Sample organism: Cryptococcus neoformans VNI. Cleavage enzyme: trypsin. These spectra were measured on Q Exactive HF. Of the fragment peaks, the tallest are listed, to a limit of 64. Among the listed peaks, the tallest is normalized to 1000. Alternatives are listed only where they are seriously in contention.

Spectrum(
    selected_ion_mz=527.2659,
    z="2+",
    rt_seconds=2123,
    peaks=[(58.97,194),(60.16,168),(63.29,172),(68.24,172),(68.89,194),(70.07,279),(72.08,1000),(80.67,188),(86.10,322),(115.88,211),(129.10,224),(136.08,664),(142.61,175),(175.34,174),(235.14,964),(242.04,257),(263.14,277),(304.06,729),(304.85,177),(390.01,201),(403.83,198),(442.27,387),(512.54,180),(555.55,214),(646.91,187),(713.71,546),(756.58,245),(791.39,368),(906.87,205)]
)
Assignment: VYGEYPPTK (highly likely)
Formula: C50H72N10O15
Monoisotopic mass: 1052.5179 Da
Precursor error: -0.6 ppm
Share of listed intensity explained: 45%
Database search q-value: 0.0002
Protein match: Proteasome subunit alpha type (CNAG_03941, J9VJ64)
Organism: Cryptococcus neoformans
Measured neutral mass: 1052.517 Da
Assigned peaks:
m/z 72.08: Imm-V
m/z 235.14: a2
m/z 136.08: Imm-Y
m/z 442.27: y4
m/z 791.39: y7
m/z 70.07: Imm-P
m/z 263.14: b2
m/z 129.10: y1-H2O